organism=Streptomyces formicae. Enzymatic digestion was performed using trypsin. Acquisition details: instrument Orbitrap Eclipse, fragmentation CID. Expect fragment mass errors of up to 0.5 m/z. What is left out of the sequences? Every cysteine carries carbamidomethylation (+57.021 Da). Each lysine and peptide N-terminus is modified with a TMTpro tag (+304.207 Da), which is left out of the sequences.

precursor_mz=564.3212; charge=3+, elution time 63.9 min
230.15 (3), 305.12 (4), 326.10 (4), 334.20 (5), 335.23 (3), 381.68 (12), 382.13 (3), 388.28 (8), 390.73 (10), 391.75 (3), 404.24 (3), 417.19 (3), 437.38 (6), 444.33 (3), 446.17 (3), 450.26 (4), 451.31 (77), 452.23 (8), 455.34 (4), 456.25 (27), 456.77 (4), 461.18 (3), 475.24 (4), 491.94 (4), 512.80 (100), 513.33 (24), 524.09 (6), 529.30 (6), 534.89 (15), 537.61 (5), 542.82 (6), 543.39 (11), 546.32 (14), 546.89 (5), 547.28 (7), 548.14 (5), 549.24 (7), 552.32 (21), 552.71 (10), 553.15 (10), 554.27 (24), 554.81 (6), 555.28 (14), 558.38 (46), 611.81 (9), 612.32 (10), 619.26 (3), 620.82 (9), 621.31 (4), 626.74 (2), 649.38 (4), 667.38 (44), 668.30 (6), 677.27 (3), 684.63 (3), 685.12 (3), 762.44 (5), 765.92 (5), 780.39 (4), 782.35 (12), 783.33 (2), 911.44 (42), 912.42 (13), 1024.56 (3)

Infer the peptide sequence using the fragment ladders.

The neutral mass is 1689.942 Da for the 3+ precursor at m/z 564.3212.

Reading from the C-terminal end, the y series starts at water plus a proton (19.018):
y1 451.31: +432.29 = K(+304.21)
y3 667.38: +216.07 = a gap, perhaps D + T, or E + S
y4 780.39: +113.01 = L/I
Delta mass, final y ion to intact peptide (MH+): 910.56 = a gap (residues unknown)

b ions in order from the N-terminus, measured from a proton (1.007):
b1 404.24: +403.23 = V with the terminal +304.21
b2 475.24: +71.00 = A
b4 619.26: +144.02 = a gap, perhaps G + S
b5 782.35: +163.09 = Y
b6 911.44: +129.09 = E
b7 1024.56: +113.12 = L/I
How far from the last b ion to MH+ minus water? 648.38 = a gap (residues unknown)

That gives VA{144.02}YEL{216.07}K; these steps do not settle the rest. Read L as L or I.

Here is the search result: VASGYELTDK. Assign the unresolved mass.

144.02 = SG (calculated 144.053)
216.07 = TD (calculated 216.075)
Calculated mass 1689.943 Da; observed 1689.942 Da.

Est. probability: 0.99
Peaks accounted for: 451.31 is y1; 667.38 is y3; 780.39 is y4; 390.73 is y4++; 455.34 is y5++; 404.24 is b1; 475.24 is b2; 619.26 is b4; 782.35 is b5; 911.44 is b6; 456.25 is b6++; 1024.56 is b7; 512.80 is b7++; 620.82 is b9++; 649.38 is y3-H2O; 762.44 is y4-H2O; 554.27 is b8-H2O++; 611.81 is b9-H2O++; 558.38 is parent-H2O+++; 452.23 is y1 13C; 668.30 is y3 13C; 783.33 is b5 13C; 912.42 is b6 13C